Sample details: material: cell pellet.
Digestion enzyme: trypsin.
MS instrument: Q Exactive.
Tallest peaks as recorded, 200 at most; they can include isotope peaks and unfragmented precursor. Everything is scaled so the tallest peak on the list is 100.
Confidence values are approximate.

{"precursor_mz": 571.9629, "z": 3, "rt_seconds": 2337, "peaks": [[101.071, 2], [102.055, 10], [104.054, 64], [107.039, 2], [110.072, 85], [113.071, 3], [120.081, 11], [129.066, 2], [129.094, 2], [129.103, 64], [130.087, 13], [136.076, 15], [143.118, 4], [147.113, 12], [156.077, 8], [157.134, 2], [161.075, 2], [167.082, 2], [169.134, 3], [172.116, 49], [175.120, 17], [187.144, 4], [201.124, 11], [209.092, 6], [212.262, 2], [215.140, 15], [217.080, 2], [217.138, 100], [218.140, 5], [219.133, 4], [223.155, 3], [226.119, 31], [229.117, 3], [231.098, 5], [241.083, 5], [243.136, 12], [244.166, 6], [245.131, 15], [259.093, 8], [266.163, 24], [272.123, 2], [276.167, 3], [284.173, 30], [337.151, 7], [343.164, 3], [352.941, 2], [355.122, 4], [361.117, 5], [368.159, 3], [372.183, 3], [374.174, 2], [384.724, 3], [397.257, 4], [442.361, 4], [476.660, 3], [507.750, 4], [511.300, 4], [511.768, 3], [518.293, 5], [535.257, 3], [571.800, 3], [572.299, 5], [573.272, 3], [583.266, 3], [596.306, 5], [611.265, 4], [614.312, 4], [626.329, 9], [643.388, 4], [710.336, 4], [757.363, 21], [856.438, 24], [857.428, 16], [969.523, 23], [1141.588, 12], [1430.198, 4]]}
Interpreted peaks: 147.113 y1+ +K, 284.173 y2+ +H, 397.257 y3+ +L, 511.300 y4+ +N, 626.329 y5+ +D, 757.363 y6+ +M, 856.438 y7+ +V, 969.523 y8+ +I, 245.131 b2+ +ML, 374.174 b3+ +E, 129.103 y1-H2O+, 130.087 y1-NH3+, 266.163 y2-H2O+, 217.138 a2+, 215.140 internal-LE-CO, 231.098 internal-EE-CO, 241.083 internal-EE-H2O, 243.136 internal-LE, 259.093 internal-EE, 343.164 internal-DNL, 361.117 internal-MDN, 102.055 imm(E), 104.054 imm(M), 110.072 imm(H), 218.140 a2+ M+1
ID: MLEENKIVMDNLHK 99%
PTMs: none
Molecular formula: C73H124N20O23S2
Calculated monoisotopic mass: 1712.8590 Da
Precursor error: +4.6 ppm
Matched intensity: 64%
Bonds covered: 10 of 13
Neutral mass: 1712.867 Da
Order not fixed by the main ion series: M1-L2, E4-K6